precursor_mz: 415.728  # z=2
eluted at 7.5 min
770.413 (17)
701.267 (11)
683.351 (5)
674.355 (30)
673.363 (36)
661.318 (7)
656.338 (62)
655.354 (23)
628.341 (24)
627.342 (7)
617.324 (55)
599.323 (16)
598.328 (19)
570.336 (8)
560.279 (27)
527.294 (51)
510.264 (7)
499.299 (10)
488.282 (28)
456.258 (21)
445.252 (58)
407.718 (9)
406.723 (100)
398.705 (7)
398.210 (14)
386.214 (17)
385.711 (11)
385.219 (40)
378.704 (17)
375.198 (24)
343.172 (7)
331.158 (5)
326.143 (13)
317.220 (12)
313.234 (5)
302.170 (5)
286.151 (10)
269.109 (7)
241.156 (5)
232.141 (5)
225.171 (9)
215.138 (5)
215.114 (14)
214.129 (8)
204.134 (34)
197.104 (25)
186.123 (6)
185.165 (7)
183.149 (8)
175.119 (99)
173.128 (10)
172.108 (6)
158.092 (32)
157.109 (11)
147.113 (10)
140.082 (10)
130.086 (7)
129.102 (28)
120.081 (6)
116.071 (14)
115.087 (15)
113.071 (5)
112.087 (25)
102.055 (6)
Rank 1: GRELAER
Probability: 99%
Modifications: none
Elemental formula: C33H59N13O12
Monoisotopic mass: 829.4406 Da
Share of listed intensity explained: 51%
Neutral mass: 829.441 Da
Residues whose order the peaks leave open: G1-R2
Interpreted peaks:
770.413 (17) = ?
701.267 (11) = ?
683.351 (5) = ?
674.355 (30) = ?
673.363 (36) = ?
661.318 (7) = ?
656.338 (62) = b6
655.354 (23) = ?
628.341 (24) = a6
627.342 (7) = ?
617.324 (55) = y5
599.323 (16) = ?
598.328 (19) = ?
570.336 (8) = ?
560.279 (27) = ?
527.294 (51) = b5
510.264 (7) = b5-NH3
499.299 (10) = a5
488.282 (28) = y4
456.258 (21) = b4
445.252 (58) = ?
407.718 (9) = ?
406.723 (100) = prec-H2O^2+
398.705 (7) = ?
398.210 (14) = ?
386.214 (17) = ?
385.711 (11) = ?
385.219 (40) = ?
378.704 (17) = y6-NH3^2+
375.198 (24) = y3
343.172 (7) = b3
331.158 (5) = ?
326.143 (13) = b3-NH3
317.220 (12) = ?
313.234 (5) = ?
302.170 (5) = ?
286.151 (10) = y2-H2O
269.109 (7) = ?
241.156 (5) = ?
232.141 (5) = ?
225.171 (9) = ?
215.138 (5) = ?
215.114 (14) = ?
214.129 (8) = b2
204.134 (34) = ?
197.104 (25) = b2-NH3
186.123 (6) = ?
185.165 (7) = ?
183.149 (8) = ?
175.119 (99) = y1
173.128 (10) = ?
172.108 (6) = ?
158.092 (32) = y1-NH3
157.109 (11) = y1-H2O
147.113 (10) = ?
140.082 (10) = ?
130.086 (7) = ?
129.102 (28) = ?
120.081 (6) = ?
116.071 (14) = ?
115.087 (15) = ?
113.071 (5) = ?
112.087 (25) = immonium R-NH3
102.055 (6) = immonium E

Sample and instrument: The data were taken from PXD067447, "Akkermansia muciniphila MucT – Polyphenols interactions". In terms of species, the sample is from Akkermansia muciniphila ATCC BAA-835. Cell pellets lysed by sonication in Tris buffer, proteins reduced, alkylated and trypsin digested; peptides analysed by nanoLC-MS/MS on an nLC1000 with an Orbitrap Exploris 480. Conditions of this sample: strain: MucT (ATCC BAA-835); material: cells; medium: basal medium; treatment: vehicle control; time: 21 h. Proteolysis was carried out with trypsin. Data were collected with HCD fragmentation on Orbitrap Exploris 480.